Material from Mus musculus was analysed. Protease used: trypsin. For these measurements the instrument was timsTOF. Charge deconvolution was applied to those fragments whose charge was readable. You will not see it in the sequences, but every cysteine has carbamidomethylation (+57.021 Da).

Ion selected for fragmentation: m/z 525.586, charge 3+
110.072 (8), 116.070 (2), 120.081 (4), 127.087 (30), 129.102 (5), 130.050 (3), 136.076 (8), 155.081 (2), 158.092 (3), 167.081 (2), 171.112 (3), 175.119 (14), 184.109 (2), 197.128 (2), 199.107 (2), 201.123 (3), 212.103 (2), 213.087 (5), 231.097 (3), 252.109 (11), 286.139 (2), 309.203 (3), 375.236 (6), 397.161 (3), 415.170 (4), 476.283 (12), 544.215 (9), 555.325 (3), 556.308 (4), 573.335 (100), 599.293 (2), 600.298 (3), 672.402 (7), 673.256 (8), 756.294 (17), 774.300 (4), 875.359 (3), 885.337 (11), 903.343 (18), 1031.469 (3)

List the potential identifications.
1. HNYEETEVPTSLR, secure

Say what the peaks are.
175.119 -> y1 | 375.236 -> y3 | 476.283 -> y4 | 573.335 -> y5 | 672.402 -> y6 | 252.109 -> b2 | 415.170 -> b3 | 544.215 -> b4 | 673.256 -> b5 | 774.300 -> b6 | 903.343 -> b7 | 158.092 -> y1-NH3 | 555.325 -> y5-H2O | 556.308 -> y5-NH3 | 397.161 -> b3-H2O | 756.294 -> b6-H2O | 885.337 -> b7-H2O | 171.112 -> internal PT-CO | 197.128 -> internal VP | 199.107 -> internal PT | 201.123 -> internal SL | 213.087 -> internal ET-H2O | 231.097 -> internal ET | 286.139 -> internal PTS | 110.072 -> Imm-H | 136.076 -> Imm-Y

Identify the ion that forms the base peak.
You are looking at y5 at m/z 573.335, which corresponds to the last 5 residues (PTSLR), charge 1+.